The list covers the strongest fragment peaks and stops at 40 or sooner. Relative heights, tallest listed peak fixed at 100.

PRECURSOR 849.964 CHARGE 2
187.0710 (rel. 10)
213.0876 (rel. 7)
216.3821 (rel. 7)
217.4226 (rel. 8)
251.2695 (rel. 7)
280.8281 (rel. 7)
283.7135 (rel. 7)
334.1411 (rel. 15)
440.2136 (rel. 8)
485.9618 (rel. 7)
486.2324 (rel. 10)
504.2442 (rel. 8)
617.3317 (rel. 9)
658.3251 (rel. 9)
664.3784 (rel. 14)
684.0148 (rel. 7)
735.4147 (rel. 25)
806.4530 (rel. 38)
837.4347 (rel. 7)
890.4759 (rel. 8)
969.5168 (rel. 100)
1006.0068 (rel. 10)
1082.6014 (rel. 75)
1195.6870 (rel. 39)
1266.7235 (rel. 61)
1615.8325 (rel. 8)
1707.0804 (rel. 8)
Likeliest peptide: EGFVALLYAAYNLVR (prob. 99%)
Calculated monoisotopic mass: 1697.9141 Da; Share of listed intensity explained: 78%; Cleavages seen: 9 of 14; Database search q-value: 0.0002; Protein match: Clathrin heavy chain (CHC1, P22137); Position in protein: 1570-1584; Species: Saccharomyces cerevisiae; Residues whose order the peaks leave open: E1-G2, Y11-R15
Peak labels: 187.0710 = b2 | 334.1411 = b3 | 486.2324 = b5-H2O | 504.2442 = b5 | 617.3317 = b6 | 664.3784 = y5 | 735.4147 = y6 | 806.4530 = y7 | 969.5168 = y8 | 1082.6014 = y9 | 1195.6870 = y10 | 1266.7235 = y11

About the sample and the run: Organism: Saccharomyces cerevisiae. The sample: material: affinity pull-down eluate. The proteins underwent trypsin digestion. The peptides were measured on Orbitrap Fusion Lumos. Processing: isotope clusters collapsed and converted to charge 1; other peaks left as measured.